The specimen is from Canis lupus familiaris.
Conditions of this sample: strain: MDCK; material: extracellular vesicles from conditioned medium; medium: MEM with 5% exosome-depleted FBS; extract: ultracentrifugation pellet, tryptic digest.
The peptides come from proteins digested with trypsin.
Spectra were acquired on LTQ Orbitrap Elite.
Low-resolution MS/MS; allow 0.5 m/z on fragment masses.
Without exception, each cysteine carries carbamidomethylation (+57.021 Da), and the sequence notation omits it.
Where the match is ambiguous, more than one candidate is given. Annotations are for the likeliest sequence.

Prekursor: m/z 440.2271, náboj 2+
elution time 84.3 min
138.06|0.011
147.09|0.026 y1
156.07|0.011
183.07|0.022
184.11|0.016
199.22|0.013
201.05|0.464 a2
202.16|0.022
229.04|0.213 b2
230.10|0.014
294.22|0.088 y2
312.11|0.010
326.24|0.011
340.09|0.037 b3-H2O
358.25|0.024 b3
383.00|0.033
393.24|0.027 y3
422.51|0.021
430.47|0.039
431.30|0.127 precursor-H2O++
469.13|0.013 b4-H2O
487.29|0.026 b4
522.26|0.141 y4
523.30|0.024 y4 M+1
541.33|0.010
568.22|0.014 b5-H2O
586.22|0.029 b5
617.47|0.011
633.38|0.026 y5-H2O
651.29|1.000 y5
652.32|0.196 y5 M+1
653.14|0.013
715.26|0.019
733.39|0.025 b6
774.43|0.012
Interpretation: DLEEVFK
How sure: high
Modifications: none
Precursor error: +1.2 ppm
Matched intensity: 90%
Bonds covered: 5 of 6
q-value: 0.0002
Precursor neutral mass: 878.440 Da
Residues the ladder does not order: D1-L2